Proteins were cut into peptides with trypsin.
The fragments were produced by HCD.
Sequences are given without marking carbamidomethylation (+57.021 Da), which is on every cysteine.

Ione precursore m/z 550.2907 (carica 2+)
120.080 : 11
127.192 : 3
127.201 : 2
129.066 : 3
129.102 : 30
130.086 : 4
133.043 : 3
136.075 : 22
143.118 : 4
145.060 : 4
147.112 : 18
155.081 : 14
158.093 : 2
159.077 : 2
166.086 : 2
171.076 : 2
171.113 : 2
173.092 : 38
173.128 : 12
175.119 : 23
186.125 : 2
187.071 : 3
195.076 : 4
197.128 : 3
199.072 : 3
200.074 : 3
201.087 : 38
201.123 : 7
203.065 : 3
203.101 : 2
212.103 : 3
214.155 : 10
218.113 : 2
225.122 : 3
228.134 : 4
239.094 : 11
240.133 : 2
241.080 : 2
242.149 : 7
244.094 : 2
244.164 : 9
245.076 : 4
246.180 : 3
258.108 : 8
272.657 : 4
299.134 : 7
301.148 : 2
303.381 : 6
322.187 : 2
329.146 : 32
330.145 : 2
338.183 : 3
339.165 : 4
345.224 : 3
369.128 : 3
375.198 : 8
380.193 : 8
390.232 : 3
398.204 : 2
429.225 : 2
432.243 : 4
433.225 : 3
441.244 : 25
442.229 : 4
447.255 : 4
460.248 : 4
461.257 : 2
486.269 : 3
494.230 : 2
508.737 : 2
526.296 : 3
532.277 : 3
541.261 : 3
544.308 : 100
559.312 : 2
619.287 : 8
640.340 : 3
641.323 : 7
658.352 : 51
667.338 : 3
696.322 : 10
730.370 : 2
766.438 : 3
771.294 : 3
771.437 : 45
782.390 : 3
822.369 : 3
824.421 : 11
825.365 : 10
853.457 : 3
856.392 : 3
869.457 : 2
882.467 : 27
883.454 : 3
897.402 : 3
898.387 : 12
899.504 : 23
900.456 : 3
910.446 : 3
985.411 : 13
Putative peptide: AEQLNPGGSVK
Estimated probability: 99%
Not ruled out: none
Chemical formula: C46H78N14O17
Precursor error: -0.1 ppm
Share of listed intensity explained: 59%
Bonds covered: 8 of 10
Order taken from the database: A1-E2, G8-S9
Peaks accounted for: y1 +K 147.112; y2 +V 246.180; y4 +GS 390.232; y5 +G 447.255; y6 +P 544.308; y6(2+) 272.657; y7 +N 658.352; y8 +L 771.437; b2 +AE 201.087; b3 +Q 329.146; b4 +L 442.229; y1-18 129.102; y1-17 130.086; y6-18 526.296; y7-18 640.340; y7-17 641.323; y9-17 882.467; y9-18(2+) 441.244; a2 173.092; a3 301.148; GS internal 145.060; PG internal 155.081; NP internal 212.103; QL-28 internal 214.155; LN internal 228.134; QL internal 242.149; EQ internal 258.108; PGGS internal 299.134; PGGSV internal 398.204